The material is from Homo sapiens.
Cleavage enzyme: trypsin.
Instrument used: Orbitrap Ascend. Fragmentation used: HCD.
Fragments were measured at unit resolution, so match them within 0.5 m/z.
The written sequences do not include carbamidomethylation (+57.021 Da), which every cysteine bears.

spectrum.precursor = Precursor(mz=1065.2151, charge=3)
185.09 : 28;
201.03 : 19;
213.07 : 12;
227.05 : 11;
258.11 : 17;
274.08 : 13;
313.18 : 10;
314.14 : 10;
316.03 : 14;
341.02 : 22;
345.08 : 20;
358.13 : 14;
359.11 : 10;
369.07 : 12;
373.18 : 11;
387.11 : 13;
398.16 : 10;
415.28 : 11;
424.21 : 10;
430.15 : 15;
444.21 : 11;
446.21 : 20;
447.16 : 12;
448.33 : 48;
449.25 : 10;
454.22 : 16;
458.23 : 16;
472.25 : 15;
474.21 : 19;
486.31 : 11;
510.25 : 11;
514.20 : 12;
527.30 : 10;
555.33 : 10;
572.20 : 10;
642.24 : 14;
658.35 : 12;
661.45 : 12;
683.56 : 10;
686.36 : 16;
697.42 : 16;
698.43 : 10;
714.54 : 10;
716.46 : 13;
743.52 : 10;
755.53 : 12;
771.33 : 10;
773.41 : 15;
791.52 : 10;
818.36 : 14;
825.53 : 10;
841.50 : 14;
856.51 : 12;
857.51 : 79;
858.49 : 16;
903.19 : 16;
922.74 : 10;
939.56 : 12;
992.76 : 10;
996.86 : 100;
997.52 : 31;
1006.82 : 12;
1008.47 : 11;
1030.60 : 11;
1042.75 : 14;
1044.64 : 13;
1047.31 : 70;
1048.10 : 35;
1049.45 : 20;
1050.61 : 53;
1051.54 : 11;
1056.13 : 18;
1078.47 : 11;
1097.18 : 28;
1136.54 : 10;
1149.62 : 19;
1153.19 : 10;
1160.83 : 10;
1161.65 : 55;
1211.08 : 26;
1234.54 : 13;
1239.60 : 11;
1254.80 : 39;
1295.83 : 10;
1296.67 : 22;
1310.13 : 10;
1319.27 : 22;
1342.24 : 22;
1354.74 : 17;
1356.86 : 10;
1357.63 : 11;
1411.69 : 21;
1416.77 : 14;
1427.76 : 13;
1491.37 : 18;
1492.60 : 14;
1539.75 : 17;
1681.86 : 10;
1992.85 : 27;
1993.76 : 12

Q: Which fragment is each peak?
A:
mz,ion
185.09,y1
314.14,y2
514.20,y4
661.45,y5
857.51,y7
1050.61,y9
1149.62,y10
1296.67,y11
1411.69,y12
1539.75,y13
996.86,y17++
1047.31,y18++
1097.18,y19++
1161.65,y20++
1211.08,y21++
1254.80,y22++
1319.27,y23++
1354.74,y24++
1491.37,y27++
213.07,b2
486.31,b5
686.36,b7
773.41,b8
1427.76,b14
714.54,b14++
771.33,b15++
939.56,y16-H2O++
458.23,a5
858.49,y7 isotope
1051.54,y9 isotope

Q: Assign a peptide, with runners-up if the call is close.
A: IVSGEAESVEVTPENLQDFVGK[+8.0142]PVFTVER[+10.0083]
P(correct): 99%
Not ruled out: -